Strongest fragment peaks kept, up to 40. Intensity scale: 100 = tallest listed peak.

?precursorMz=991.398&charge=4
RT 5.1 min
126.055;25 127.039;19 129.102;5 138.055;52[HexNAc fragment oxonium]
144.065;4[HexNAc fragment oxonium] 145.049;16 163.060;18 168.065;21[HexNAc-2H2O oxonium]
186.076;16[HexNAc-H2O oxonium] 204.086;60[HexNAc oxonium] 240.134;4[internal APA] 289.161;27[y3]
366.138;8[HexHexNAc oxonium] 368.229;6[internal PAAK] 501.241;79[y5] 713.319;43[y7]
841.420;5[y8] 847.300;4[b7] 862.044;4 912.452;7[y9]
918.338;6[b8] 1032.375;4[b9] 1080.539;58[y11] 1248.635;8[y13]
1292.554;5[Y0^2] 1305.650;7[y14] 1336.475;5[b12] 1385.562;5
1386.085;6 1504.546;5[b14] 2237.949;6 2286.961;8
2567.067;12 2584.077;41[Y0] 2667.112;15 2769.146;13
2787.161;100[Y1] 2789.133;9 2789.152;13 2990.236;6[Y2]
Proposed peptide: DSEAFC[Carbamidomethyl]HAN[Glycan:HexNAc2Hex6]C[Carbamidomethyl]SGPAPAAKPDPDGGR
Reliability: 90%
Molecular formula: C157H244N36O79S2; Monoisotopic mass: 3961.5624 Da; Matched intensity: 77%; Bond coverage: 11 of 24; Observed mass: 3961.563 Da; Residues the ladder does not order: D1-H7, C10-S11, P13-A14, P15-A16, P19-D20, P21-D22, G23-R25

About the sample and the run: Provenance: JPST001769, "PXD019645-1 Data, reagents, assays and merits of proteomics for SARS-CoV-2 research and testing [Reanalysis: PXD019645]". Proteins were digested with trypsin. The data come from Orbitrap Fusion Lumos.